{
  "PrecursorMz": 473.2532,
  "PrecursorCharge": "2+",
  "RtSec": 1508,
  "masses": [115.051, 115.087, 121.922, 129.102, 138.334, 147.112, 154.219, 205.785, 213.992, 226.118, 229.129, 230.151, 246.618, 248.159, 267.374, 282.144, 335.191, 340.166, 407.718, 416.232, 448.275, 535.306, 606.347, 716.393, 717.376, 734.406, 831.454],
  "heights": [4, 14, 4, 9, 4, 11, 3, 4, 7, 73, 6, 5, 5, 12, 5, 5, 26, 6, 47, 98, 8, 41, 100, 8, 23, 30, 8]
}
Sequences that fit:
- GGPQASLSTK 0.99
Modifications: none
Molecular formula: C39H68N12O15
Monoisotopic mass: 944.4927 Da
Mass error: -0.9 ppm
Backbone bonds with an ion: 8 of 9
Taxon: Homo sapiens
Neutral mass: 944.492 Da
Fragment annotation: y6 (606.347); y8++ (416.232); internal-PQ (226.118); y8-NH3++ (407.718); y5 (535.306); y7 (734.406); y3 (335.191); y7-NH3 (717.376); y2 (248.159); y1 (147.112); y1-H2O (129.102); y4 (448.275); y7-H2O (716.393); y8 (831.454); b4 (340.166); y2-H2O (230.151); b2 (115.051)

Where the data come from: The sample was taken from Homo sapiens. Peptides were fragmented with HCD.